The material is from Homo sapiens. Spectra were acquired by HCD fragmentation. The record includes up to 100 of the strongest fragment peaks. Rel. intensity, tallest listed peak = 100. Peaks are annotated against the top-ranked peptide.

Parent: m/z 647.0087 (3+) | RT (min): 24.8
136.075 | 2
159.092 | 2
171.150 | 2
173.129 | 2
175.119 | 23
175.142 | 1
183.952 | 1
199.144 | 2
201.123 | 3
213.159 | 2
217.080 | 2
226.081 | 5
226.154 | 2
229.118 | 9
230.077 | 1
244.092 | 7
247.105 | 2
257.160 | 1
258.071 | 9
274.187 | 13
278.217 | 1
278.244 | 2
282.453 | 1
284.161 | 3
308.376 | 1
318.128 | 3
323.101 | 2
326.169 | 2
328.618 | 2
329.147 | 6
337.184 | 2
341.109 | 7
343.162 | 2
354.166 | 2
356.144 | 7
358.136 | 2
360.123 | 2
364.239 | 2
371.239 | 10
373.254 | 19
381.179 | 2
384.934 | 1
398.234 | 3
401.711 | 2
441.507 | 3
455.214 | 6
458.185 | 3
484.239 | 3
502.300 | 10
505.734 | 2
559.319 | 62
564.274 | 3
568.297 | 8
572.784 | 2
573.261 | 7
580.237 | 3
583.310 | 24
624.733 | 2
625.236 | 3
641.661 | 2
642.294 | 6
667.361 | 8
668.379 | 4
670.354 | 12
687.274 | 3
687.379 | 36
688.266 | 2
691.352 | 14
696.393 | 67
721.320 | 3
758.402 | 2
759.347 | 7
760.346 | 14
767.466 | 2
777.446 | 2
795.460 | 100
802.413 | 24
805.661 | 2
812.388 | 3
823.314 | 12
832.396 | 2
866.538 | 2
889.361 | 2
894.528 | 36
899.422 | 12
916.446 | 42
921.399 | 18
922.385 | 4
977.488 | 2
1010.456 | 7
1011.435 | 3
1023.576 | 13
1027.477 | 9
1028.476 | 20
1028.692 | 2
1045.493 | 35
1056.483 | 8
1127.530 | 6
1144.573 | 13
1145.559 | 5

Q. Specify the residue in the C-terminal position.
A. It is arginine (R).

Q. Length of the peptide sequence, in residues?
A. Residues: 17.

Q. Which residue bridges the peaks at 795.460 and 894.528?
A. For a gap of 99.068, the match is valine (V), with residue mass 99.068.

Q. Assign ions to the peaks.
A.
* 175.119 = y1
* 274.187 = y2
* 373.254 = y3
* 502.300 = y4
* 559.319 = y5
* 687.379 = y6
* 802.413 = y7
* 401.711 = y7(2+)
* 916.446 = y8
* 1045.493 = y9
* 1144.573 = y10
* 572.784 = y10(2+)
* 226.154 = b2
* 484.239 = b4
* 583.310 = b5
* 696.393 = b6
* 795.460 = b7
* 398.234 = b7(2+)
* 894.528 = b8
* 1023.576 = b9
* 257.160 = y2-17
* 670.354 = y6-17
* 899.422 = y8-17
* 1027.477 = y9-18
* 1028.476 = y9-17
* 1127.530 = y10-17
* 564.274 = y10-17(2+)
* 337.184 = b3-18
* 777.446 = b7-18
* 767.466 = a7
* 866.538 = a8
* 171.150 = internal-VV-28
* 199.144 = internal-VV
* 201.123 = internal-EV-28
* 213.159 = internal-VL
* 226.081 = internal-EN-18
* 229.118 = internal-EV
* 230.077 = internal-ND
* 244.092 = internal-EN
* 343.162 = internal-VEN
* 356.144 = internal-PEE
* 358.136 = internal-NDQ
* 455.214 = internal-PEEV
* 458.185 = internal-VEND
* 568.297 = internal-PEEVL
* 667.361 = internal-PEEVLV

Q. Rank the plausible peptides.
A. KPEEVLVVENDQGEVVR
Conf.: near certain, 99%

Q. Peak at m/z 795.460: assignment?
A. m/z 795.460 is assigned as b7, that is, the first 7 residues (KPEEVLV), charge 1+.

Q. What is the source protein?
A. Exportin-1 (XPO1, O14980), residues 426 to 442.

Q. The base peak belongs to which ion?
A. The m/z 795.460 peak is b7, meaning the first 7 residues (KPEEVLV), charge 1+.